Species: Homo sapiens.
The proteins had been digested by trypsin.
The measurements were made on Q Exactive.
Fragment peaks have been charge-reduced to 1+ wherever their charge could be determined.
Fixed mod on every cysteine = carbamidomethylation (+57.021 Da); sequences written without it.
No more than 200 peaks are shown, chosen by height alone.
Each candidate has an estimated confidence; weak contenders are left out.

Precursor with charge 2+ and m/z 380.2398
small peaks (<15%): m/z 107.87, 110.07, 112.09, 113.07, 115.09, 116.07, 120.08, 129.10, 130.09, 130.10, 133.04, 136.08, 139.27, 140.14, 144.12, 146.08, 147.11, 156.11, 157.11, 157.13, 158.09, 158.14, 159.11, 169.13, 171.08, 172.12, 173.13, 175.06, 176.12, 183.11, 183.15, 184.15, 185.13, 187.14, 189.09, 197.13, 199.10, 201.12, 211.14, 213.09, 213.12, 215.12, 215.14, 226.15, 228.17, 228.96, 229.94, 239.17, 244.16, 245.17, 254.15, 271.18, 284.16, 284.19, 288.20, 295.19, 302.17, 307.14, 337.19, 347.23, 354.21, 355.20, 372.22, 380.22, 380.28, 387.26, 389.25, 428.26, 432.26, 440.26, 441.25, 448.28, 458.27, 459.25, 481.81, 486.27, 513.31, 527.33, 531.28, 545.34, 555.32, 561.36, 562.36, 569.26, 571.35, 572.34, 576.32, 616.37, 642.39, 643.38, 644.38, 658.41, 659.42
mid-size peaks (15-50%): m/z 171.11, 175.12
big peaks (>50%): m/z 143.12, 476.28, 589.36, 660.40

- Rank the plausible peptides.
  VALSTLR
Estimated confidence: 99%

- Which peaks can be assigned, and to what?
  {"589.36": "y(5)", "660.40": "y(6)", "476.28": "y(4)", "143.12": "a(2)", "171.11": "b(2)", "175.12": "y(1)", "389.25": "y(3)", "157.13": "internal-AL-CO", "284.16": "internal-LST-H2O", "271.18": "y(2)-NH3", "571.35": "y(5)-H2O", "459.25": "y(4)-NH3", "185.13": "internal-AL", "158.09": "y(1)-NH3", "144.12": "a(2) iso1", "172.12": "b(2) iso1", "372.22": "y(3)-NH3", "201.12": "internal-LS", "215.14": "internal-TL", "642.39": "y(6)-H2O", "187.14": "internal-TL-CO", "288.20": "y(2)", "173.13": "internal-LS-CO", "302.17": "internal-LST", "112.09": "R-NH3 immonium", "458.27": "y(4)-H2O", "176.12": "y(1) iso1", "171.08": "internal-ST-H2O", "197.13": "internal-TL-H2O", "295.19": "y(5) 2+", "284.19": "b(3)", "189.09": "internal-ST", "158.14": "internal-AL-CO iso1", "157.11": "y(1)-H2O", "183.11": "internal-LS-H2O"}